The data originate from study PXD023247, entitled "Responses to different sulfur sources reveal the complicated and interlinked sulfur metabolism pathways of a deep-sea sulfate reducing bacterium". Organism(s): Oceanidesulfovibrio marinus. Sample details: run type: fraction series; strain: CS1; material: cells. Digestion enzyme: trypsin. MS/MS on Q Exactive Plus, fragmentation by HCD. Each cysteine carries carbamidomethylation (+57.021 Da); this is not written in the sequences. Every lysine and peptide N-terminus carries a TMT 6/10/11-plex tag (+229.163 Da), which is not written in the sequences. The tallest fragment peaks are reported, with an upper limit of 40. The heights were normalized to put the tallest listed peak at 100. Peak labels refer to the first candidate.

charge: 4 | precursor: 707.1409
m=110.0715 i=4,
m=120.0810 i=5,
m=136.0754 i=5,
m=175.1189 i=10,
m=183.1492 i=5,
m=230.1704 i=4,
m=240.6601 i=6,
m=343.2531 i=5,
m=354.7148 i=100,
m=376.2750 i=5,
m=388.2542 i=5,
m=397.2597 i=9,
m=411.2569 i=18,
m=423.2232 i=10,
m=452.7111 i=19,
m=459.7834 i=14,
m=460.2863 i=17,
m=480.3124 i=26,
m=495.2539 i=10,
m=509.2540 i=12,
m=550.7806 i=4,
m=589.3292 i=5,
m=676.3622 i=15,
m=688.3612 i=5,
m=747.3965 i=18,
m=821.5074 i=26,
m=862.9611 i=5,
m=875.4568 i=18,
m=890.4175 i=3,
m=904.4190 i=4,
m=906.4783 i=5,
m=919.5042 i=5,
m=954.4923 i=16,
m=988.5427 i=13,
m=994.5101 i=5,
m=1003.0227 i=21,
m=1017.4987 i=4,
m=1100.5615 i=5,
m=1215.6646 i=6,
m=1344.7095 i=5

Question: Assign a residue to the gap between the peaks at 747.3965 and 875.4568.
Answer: The match is glutamine (Q): gap 128.0603, residue mass 128.0586.

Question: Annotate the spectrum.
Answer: b4(2+) at 354.7148, b2 at 480.3124, b5 at 821.5074, y18(2+) at 1003.0227, y8 at 875.4568, b5(2+) at 411.2569, y7 at 747.3965, y4 at 460.2863, y17(2+) at 954.4923, y6 at 676.3622, b6(2+) at 459.7834, y9 at 988.5427, internal DLPP at 423.2232, y1 at 175.1189, b2(2+) at 240.6601, y11 at 1215.6646, b14(2+) at 919.5042, b1 at 343.2531, y5 at 589.3292, y12 at 1344.7095, b13(2+) at 862.9611, y18-17(2+) at 994.5101, Imm-H at 110.0715, cleaved tag at 230.1704

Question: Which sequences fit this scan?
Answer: LHIDLPPLDTHENILQASESVVR [0.99]

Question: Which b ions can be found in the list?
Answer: b1, b2, b4, b5, b6, b13 and b14.

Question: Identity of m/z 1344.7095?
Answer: The ion y12 gives the peak at m/z 1344.7095; it corresponds to the last 12 residues (ENILQASESVVR), charge 1+.

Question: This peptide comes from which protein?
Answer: Uncharacterized protein (E8L03_00325, A0ABX6NA38), residues 529 to 551; it is shared, with other genes numbering 1.